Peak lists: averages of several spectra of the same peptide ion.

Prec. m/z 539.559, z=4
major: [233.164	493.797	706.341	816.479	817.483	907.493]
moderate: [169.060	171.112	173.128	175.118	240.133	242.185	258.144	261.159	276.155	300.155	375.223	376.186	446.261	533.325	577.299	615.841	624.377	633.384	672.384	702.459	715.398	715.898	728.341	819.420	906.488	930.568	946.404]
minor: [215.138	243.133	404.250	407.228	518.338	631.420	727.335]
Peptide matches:
#1 LKLKQPANATVTAIEMAVEK, probable, 90%
PTMs: none
Chemical formula: C95H167N25O29S
Backbone bonds with an ion: 9 of 19
Protein match: Carbamoyl phosphate synthase large chain (carB, P00968)
Location: 685-704
Protein's organism: Escherichia coli
Ions assigned:
ion	m/z
b2	242.19
y2-H2O	258.14
y2	276.16
int(AVE)	300.16
y3	375.22
y4	446.26
b10^2+	533.33
y5	577.30
b12-H2O^2+	624.38
b12^2+	633.38
y6	706.34
y7	819.42

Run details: Source organism: Escherichia coli. Fragmented by HCD.